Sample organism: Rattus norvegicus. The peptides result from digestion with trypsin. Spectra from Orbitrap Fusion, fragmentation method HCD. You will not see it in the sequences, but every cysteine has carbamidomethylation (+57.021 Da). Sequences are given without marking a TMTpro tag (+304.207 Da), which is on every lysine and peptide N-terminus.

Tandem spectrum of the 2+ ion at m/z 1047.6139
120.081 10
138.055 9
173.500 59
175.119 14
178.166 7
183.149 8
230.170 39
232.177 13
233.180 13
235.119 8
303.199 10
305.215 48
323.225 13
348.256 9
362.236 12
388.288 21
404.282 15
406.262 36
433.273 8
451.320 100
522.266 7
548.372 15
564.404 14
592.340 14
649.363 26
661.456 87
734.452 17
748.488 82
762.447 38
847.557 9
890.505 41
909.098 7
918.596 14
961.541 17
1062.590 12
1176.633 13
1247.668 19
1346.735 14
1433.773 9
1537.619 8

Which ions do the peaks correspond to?
451.320: y(1), 564.404: y(2), 661.456: y(3), 748.488: y(4), 847.557: y(5), 918.596: y(6), 406.262: b(1), 592.340: b(2), 649.363: b(3), 762.447: b(4), 890.505: b(5), 961.541: b(6), 1062.590: b(7), 1176.633: b(8), 1247.668: b(9), 1346.735: b(10), 1433.773: b(11), 734.452: a(4), 305.215: cleaved tag

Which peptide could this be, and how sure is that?
TWGLQATNAVSPLK
Match confidence: near certain
Competing matches: none close

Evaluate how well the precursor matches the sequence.
Compared with the calculated m/z (1047.6138), the error amounts to +0.1 ppm.